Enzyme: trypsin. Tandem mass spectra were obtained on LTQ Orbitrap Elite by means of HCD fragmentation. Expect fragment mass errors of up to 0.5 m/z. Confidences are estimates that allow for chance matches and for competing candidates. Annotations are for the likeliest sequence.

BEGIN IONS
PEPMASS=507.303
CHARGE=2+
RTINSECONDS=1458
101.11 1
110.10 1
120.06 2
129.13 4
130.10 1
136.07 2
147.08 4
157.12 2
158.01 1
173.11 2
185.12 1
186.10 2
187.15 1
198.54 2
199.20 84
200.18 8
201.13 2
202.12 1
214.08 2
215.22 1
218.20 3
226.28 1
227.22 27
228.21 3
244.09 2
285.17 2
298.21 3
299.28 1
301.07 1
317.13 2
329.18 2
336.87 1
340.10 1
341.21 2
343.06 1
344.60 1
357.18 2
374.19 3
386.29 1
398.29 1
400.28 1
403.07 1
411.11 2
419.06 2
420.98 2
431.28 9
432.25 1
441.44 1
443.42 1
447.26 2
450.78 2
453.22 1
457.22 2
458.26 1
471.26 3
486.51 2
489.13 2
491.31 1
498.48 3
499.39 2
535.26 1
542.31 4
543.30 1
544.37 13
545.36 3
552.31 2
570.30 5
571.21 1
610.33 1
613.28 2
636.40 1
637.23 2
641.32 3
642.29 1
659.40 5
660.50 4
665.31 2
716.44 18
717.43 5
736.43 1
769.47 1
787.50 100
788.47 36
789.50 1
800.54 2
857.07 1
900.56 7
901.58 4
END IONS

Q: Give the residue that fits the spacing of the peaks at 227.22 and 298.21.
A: The observed gap, 70.99, agrees with the residue mass of alanine (A), 71.04.

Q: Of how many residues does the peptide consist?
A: Its length is 11 residues.

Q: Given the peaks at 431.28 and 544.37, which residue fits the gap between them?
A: gap=113.09; residue=leucine or isoleucine (L/I); residue mass=113.08

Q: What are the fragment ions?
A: 147.08 (y_1+), 218.20 (y_2+), 317.13 (y_3+), 374.19 (y_4+), 431.28 (y_5+), 544.37 (y_6+), 659.40 (y_7+), 716.44 (y_8+), 787.50 (y_9+), 900.56 (y_10+), 450.78 (y_10++), 227.22 (b_2+), 298.21 (b_3+), 129.13 (y_1-H2O+), 641.32 (y_7-H2O+), 199.20 (a_2+), 498.48 (precursor-H2O++), 432.25 (y_5+ isotope), 545.36 (y_6+ isotope), 642.29 (y_7-H2O+ isotope), 717.43 (y_8+ isotope), 788.47 (y_9+ isotope), 901.58 (y_10+ isotope)

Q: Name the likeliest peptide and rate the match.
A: LIAGDIGGVAK
P(correct): 99%

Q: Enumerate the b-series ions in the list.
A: b2 and b3.